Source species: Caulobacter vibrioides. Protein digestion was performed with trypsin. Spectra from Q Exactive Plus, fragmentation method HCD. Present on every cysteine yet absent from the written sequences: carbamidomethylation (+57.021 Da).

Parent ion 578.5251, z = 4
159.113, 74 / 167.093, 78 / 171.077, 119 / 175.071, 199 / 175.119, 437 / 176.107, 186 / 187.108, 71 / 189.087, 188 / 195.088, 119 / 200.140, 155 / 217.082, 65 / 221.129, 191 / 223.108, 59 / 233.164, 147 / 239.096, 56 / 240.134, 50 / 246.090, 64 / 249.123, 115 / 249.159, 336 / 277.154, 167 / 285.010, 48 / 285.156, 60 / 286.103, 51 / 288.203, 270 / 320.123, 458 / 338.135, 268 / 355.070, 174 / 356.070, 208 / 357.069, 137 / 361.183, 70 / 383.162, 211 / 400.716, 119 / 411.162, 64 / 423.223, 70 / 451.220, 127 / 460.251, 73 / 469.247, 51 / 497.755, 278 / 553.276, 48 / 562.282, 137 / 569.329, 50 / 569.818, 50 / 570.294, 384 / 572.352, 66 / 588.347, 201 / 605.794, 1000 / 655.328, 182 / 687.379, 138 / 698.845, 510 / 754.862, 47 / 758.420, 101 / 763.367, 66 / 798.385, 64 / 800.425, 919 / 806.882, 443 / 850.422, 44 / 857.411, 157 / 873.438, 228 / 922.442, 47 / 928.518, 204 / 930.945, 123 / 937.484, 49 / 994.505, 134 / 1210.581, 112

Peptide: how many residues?
The peptide is 21 residues long.

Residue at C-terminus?
R (arginine).

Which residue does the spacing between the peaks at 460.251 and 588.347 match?
The observed gap, 128.096, agrees with the residue mass of lysine (K), 128.095.

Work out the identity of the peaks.
159.11 is int. SV-CO, 167.09 is int. GH-CO, 171.08 is int. TS-H2O, 175.07 is b(2), 175.12 is y(1), 187.11 is int. SV, 189.09 is int. TS, 195.09 is int. GH, 217.08 is int. SE, 221.13 is int. FT-CO, 249.12 is int. FT, 249.16 is int. YI-CO, 277.15 is int. YI, 320.12 is b(3)-H2O, 338.14 is b(3), 361.18 is y(3), 400.72 is y(7)++, 411.16 is int. SEGH, 423.22 is a(4), 451.22 is b(4), 460.25 is y(4), 469.25 is y(8)++, 497.76 is y(9)++, 553.28 is y(10)-H2O++, 562.28 is y(10)++, 588.35 is y(5), 605.79 is y(11)++, 655.33 is y(12)++, 698.85 is y(13)++, 763.37 is y(14)++, 800.43 is y(7), 806.88 is y(15)++, 857.41 is y(16)++, 930.95 is y(17)++, 937.48 is y(8), 994.51 is y(9), 1210.58 is y(11)

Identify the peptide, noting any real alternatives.
SSYIFTSESVSEGHPDKVADR
ID confidence: firm, 99%

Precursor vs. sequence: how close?
The calculated m/z is 578.5264, so the error is -2.2 ppm.